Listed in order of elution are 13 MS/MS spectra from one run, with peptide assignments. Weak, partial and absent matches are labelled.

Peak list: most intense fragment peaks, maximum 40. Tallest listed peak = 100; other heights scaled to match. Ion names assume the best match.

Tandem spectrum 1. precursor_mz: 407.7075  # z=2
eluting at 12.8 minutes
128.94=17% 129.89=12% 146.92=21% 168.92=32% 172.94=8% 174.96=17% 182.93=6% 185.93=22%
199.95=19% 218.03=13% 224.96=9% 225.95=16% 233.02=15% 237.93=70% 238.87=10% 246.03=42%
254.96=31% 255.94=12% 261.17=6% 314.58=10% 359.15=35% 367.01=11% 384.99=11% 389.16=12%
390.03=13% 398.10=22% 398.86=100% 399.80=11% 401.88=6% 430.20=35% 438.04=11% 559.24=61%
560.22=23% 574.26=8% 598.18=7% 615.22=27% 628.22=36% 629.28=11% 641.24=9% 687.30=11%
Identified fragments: 174.96: y1; 246.03: y2; 359.15: y3; 430.20: y4; 559.24: y5; 168.92: b2; 255.94: b3; 384.99: b4; 237.93: b3-H2O; 367.01: b4-H2O; 438.04: b5-H2O; 398.86: p-H2O 2+; 560.22: y5 isotope
Suggested sequence: GQ(-17.03)SEAIAR
Estimated probability: 0.70
Runners-up: something else (confidence 0.30)
Neutral mass: 813.400 Da

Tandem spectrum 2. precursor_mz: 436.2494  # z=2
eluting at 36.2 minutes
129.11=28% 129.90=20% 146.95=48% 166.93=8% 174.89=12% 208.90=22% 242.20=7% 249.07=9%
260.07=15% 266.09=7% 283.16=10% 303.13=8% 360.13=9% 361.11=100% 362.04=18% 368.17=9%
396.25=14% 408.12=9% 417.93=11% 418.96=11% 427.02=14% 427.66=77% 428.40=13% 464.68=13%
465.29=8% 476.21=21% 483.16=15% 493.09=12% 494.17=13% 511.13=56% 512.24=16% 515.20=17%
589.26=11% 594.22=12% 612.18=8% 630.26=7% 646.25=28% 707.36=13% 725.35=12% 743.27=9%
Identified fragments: 146.95: y1; 260.07: y2; 361.11: y3; 476.21: y4; 589.26: y5; 646.25: y6; 743.27: y7; 283.16: b3; 396.25: b4; 511.13: b5; 612.18: b6; 725.35: b7; 242.20: y2-H2O; 208.90: b2-NH3; 266.09: b3-NH3; 493.09: b5-H2O; 494.17: b5-NH3; 594.22: b6-H2O; 707.36: b7-H2O; 483.16: a5; 427.02: p-H2O 2+; 362.04: y3 isotope; 512.24: b5 isotope
Suggested sequence: KN(-17.03)GIDTLK
Estimated probability: 0.75
Runners-up: something else (confidence 0.25)
Neutral mass: 870.484 Da

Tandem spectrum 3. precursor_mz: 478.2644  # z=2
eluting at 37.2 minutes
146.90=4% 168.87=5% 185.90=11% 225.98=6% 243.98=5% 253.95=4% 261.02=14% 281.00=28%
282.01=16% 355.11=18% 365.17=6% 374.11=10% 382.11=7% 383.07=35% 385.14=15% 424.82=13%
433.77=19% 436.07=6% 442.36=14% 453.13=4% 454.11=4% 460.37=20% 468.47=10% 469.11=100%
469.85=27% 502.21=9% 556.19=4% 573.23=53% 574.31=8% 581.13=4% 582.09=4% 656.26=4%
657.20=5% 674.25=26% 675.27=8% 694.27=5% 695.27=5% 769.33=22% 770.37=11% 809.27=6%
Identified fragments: 146.90: y1; 261.02: y2; 374.11: y3; 502.21: y4; 573.23: y5; 674.25: y6; 168.87: b2; 282.01: b3; 383.07: b4; 454.11: b5; 582.09: b6; 695.27: b7; 809.27: b8; 243.98: y2-NH3; 556.19: y5-NH3; 656.26: y6-H2O; 657.20: y6-NH3; 769.33: y7-H2O; 385.14: y7-H2O 2+; 433.77: y8-H2O 2+; 365.17: b4-H2O; 436.07: b5-H2O; 253.95: a3; 355.11: a4; 469.11: p-H2O 2+; 574.31: y5 isotope; 675.27: y6 isotope
Suggested sequence: AN(-17.03)LTAQINK
Estimated probability: 0.65
Runners-up: something else (confidence 0.35)
Neutral mass: 954.514 Da

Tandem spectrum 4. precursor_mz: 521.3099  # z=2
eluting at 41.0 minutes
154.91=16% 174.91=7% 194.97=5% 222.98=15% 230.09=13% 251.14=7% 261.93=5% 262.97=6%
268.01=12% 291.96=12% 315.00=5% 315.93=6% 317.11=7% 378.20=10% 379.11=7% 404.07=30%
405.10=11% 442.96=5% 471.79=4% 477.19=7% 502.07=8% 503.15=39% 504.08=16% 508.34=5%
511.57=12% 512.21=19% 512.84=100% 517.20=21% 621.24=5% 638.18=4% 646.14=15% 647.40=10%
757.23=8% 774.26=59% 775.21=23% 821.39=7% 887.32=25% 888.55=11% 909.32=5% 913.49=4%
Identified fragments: 174.91: y1; 404.07: y4; 517.20: y5; 646.14: y6; 774.26: y7; 887.32: y8; 154.91: b1; 268.01: b2; 262.97: b4 2+; 638.18: b5; 757.23: y7-NH3; 251.14: b2-NH3; 378.20: b3-H2O; 621.24: b5-NH3; 512.21: p-H2O 2+; 405.10: y4 isotope; 775.21: y7 isotope
Suggested sequence: (+26.02)-KLQELGATR
Estimated probability: 0.85
Runners-up: something else (confidence 0.15)
Mods: an acetaldehyde adduct on the N-terminus | Error: +7.1 ppm | Intensity explained: 48% | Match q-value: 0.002 | Neutral mass: 1040.605 Da

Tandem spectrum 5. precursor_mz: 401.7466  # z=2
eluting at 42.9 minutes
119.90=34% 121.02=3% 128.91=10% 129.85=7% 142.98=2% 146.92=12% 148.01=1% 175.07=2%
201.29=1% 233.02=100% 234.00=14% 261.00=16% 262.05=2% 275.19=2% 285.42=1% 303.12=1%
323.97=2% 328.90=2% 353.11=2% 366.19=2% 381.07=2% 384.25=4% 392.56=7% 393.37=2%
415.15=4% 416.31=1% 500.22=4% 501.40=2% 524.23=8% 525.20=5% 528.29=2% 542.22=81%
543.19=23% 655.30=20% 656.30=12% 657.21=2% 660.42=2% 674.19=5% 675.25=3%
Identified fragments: 146.92: y1; 542.22: y5; 655.30: y6; 261.00: b2; 415.15: b4; 528.29: b5; 656.30: b6; 128.91: y1-H2O; 524.23: y5-H2O; 233.02: a2; 500.22: a5; 392.56: p-H2O 2+; 416.31: b4 isotope; 543.19: y5 isotope; 657.21: b6 isotope
Suggested sequence: FIN(-17.03)GLKK
Estimated probability: 0.70
Runners-up: something else (confidence 0.30)
Neutral mass: 801.479 Da

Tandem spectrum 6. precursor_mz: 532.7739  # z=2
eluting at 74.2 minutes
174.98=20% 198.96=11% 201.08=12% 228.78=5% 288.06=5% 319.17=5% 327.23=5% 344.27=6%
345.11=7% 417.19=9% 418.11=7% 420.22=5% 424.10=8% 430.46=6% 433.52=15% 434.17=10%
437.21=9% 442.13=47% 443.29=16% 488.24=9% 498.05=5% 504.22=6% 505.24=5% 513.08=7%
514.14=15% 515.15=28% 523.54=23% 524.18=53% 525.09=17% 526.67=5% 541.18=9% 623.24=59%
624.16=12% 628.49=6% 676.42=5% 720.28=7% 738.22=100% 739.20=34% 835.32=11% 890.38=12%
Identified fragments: 174.98: y1; 437.21: y3; 524.18: y4; 623.24: y5; 738.22: y6; 434.17: y7 2+; 198.96: b2; 327.23: b3; 442.13: b4; 541.18: b5; 890.38: b8; 420.22: y3-NH3; 720.28: y6-H2O; 424.10: b4-H2O; 523.54: p-H2O 2+; 443.29: b4 isotope; 525.09: y4 isotope; 624.16: y5 isotope; 739.20: y6 isotope
Suggested sequence: (+27.99)-GIKDVSFDR
Estimated probability: 0.85
Runners-up: something else (confidence 0.15)
Mods: formylation on the N-terminus | Error: +3.2 ppm | Intensity explained: 72% | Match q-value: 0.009 | Neutral mass: 1063.533 Da

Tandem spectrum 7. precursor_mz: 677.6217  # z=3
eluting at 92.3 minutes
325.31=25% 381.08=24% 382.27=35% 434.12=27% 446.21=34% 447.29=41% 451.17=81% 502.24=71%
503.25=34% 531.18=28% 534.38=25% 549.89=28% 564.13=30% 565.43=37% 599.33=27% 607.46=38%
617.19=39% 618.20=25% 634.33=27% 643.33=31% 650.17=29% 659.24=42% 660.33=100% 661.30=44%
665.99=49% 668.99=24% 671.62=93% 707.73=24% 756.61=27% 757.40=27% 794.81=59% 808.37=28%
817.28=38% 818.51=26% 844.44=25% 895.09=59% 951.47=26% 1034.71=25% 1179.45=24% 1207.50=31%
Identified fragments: 502.24: y4; 617.19: y5; 817.28: y7; 895.09: y16 2+; 951.47: y17 2+; 531.18: b10 2+; 607.46: b11 2+; 643.33: b12 2+; 1179.45: y10-H2O; 634.33: b12-H2O 2+; 707.73: b13 2+ or y12 2+; 671.62: p-H2O 3+
Suggested sequence: EIGNGFSELNDAEDQAQR, carrying a calcium ion in place of two protons (+37.947 Da) at an undetermined site
Estimated probability: 0.40
Runners-up: something else (confidence 0.60)
Neutral mass: 2029.843 Da

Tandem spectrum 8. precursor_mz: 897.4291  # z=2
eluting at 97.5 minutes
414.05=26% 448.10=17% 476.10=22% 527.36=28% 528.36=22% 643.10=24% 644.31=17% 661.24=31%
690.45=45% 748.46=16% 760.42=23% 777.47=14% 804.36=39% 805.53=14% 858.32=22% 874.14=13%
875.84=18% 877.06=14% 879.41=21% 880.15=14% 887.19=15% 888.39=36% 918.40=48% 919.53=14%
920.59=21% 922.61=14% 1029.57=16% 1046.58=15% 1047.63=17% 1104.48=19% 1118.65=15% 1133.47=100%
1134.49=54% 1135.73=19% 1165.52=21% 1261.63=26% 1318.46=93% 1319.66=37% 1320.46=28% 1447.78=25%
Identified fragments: 414.05: y4; 527.36: y5; 690.45: y6; 804.36: y7; 918.40: y8; 1046.58: y9; 1133.47: y10; 1261.63: y11; 1318.46: y12; 1447.78: y13; 476.10: b5; 661.24: b7; 748.46: b8; 1104.48: b11; 643.10: b7-H2O; 858.32: b9-H2O; 448.10: a5; 888.39: p-H2O 2+; 805.53: y7 isotope; 919.53: y8 isotope; 1134.49: y10 isotope
Suggested sequence: GFAAEGQSQNNYLN(-17.03)GLK
Estimated probability: 0.70
Runners-up: something else (confidence 0.30)
Neutral mass: 1792.844 Da

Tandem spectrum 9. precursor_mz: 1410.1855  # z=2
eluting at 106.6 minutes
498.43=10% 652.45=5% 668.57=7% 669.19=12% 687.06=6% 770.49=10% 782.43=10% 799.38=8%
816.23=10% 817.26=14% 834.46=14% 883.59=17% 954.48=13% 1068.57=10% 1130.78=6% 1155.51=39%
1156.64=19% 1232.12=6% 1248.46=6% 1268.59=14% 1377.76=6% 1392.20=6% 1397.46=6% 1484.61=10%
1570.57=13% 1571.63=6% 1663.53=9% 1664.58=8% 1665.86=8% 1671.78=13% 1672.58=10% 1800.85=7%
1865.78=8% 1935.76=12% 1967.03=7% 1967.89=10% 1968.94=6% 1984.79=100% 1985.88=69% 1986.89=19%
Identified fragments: 498.43: y4; 668.57: y6; 782.43: y7; 883.59: y8; 954.48: y9; 1068.57: y10; 1155.51: y11; 1268.59: y12; 1570.57: y15; 1671.78: y16; 1800.85: y17; 1984.79: y19; 834.46: b8; 1248.46: b12; 1663.53: b16; 1935.76: b19; 1967.03: y19-H2O; 1967.89: y19-NH3; 669.19: b7-H2O; 816.23: b8-H2O; 817.26: b8-NH3; 1156.64: y11 isotope; 1571.63: y15 isotope; 1664.58: b16 isotope; 1672.58: y16 isotope; 1968.94: y19-NH3 isotope; 1985.88: y19 isotope
Suggested sequence: NSTLSALM(+15.99)PSETSSQISNATNGIEPPR at M+1
Estimated probability: 0.90
Mods: oxidation on M8 | Intensity explained: 82% | Neutral mass: 2818.356 Da (M+1 peak)

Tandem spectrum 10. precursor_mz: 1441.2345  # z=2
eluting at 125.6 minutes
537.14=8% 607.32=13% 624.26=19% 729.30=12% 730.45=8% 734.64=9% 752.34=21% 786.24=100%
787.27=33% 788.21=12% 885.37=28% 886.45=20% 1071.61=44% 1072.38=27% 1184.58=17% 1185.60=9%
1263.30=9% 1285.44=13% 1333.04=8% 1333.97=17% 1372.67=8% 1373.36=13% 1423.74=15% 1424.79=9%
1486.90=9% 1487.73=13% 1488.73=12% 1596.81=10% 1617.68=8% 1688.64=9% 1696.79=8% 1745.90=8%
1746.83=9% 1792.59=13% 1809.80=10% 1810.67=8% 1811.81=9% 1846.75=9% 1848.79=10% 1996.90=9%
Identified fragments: 729.30: y6; 786.24: y7; 885.37: y8; 1071.61: y9; 1184.58: y10; 1372.67: y12; 1486.90: y13; 1617.68: y14; 1688.64: y15; 1745.90: y16; 1846.75: y17; 1333.97: y25 2+; 624.26: b6; 752.34: b7; 1596.81: b16; 1996.90: b19; 607.32: b6-NH3; 1285.44: y11 or y24 2+; 787.27: y7 isotope; 886.45: y8 isotope; 1185.60: y10 isotope; 1746.83: y16 isotope
Suggested sequence: SQPVLVQPGQ(+0.98)TGAMNSTLWVGPEIQDK
Estimated probability: 0.50
Runners-up: SQPVLVQPGQTGAMNSTLWVGPEIQDK at M+1 (confidence 0.30); SQPVLVQPGQTGAMN(+0.98)STLWVGPEIQDK (confidence 0.05)
Neutral mass: 2880.454 Da

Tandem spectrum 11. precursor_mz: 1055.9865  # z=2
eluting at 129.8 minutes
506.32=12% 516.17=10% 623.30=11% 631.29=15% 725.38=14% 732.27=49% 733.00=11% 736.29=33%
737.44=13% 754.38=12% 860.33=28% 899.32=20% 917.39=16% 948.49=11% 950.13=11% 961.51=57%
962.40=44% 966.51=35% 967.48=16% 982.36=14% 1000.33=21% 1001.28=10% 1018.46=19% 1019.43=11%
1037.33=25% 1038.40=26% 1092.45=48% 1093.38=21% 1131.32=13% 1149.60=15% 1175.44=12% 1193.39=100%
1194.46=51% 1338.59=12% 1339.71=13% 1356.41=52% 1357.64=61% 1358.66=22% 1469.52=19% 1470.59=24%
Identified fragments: 516.17: y4; 631.29: y5; 732.27: y6; 860.33: y7; 961.51: y8; 1092.45: y9; 1193.39: y10; 1356.41: y11; 1469.52: y12; 754.38: b6; 917.39: b7; 1018.46: b8; 1149.60: b9; 1175.44: y10-H2O; 1338.59: y11-H2O; 623.30: b5-H2O; 736.29: b6-H2O; 899.32: b7-H2O; 1000.33: b8-H2O; 1131.32: b9-H2O; 737.44: b6-H2O isotope; 962.40: y8 isotope; 1001.28: b8-H2O isotope; 1019.43: b8 isotope; 1093.38: y9 isotope; 1194.46: y10 isotope
Suggested sequence: ETSC(+57.02)YLYTMTQTDDLLR at M+1
Estimated probability: 0.99
Mods: carbamidomethylation on C4 | Intensity explained: 71% | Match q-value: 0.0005 | Neutral mass: 2109.958 Da (M+1 peak)

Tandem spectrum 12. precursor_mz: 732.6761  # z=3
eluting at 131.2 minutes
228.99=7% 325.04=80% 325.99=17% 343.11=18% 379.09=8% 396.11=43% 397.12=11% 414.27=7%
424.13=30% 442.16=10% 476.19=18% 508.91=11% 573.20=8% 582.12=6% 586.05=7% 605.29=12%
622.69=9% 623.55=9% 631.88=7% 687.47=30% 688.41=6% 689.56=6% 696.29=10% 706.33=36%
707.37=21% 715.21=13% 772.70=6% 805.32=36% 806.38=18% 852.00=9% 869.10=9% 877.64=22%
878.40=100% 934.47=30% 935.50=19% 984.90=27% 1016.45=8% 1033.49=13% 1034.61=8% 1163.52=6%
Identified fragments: 476.19: y4; 605.29: y5; 706.33: y6; 934.47: y8; 1033.49: y9; 877.64: y16 2+; 984.90: y18 2+; 228.99: b2; 343.11: b3; 442.16: b4; 1163.52: b11; 631.88: b12 2+; 325.04: b3-H2O; 424.13: b4-H2O; 622.69: b12-H2O 2+; 852.00: b16-H2O 2+; 414.27: a4; 687.47: b13-H2O 2+ or y13-H2O 2+; 696.29: y13 2+ or b13 2+; 805.32: b7 or y7; 707.37: y6 isotope; 935.50: y8 isotope; 1034.61: y9 isotope
Suggested sequence: EVNVPDIGGDEVEVTEVMVK + a calcium ion in place of two protons (+37.947 Da) (site open)
Estimated probability: 0.90
Neutral mass: 2195.006 Da

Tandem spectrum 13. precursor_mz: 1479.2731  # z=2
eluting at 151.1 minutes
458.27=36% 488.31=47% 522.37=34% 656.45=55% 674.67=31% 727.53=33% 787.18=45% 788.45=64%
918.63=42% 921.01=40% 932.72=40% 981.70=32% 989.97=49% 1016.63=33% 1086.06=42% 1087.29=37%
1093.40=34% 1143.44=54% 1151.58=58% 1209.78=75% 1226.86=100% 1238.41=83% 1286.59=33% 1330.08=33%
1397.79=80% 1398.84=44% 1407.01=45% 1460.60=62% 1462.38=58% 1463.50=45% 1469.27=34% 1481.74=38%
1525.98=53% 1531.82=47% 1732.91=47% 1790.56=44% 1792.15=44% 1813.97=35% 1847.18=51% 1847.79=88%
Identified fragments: 488.31: y4; 1016.63: y10; 1226.86: y12; 1397.79: y14; 1732.91: y17; 1847.18: y19; 1086.06: y23 2+; 1330.08: y28 2+; 787.18: b8; 1398.84: y14 isotope
Suggested sequence: AEVMDAVAPGGLGGTYAGNPIACVAALEVLK
Estimated probability: 0.90
Mods: none | Error: +9.4 ppm | Intensity explained: 27% | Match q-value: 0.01 | Neutral mass: 2956.532 Da

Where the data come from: Sampled organism(s): Escherichia coli. Enzymatic digestion was performed using trypsin. Fragmentation: CID; instrument: LTQ Orbitrap Elite. Fragment masses are of low resolution, good to about 0.5 m/z.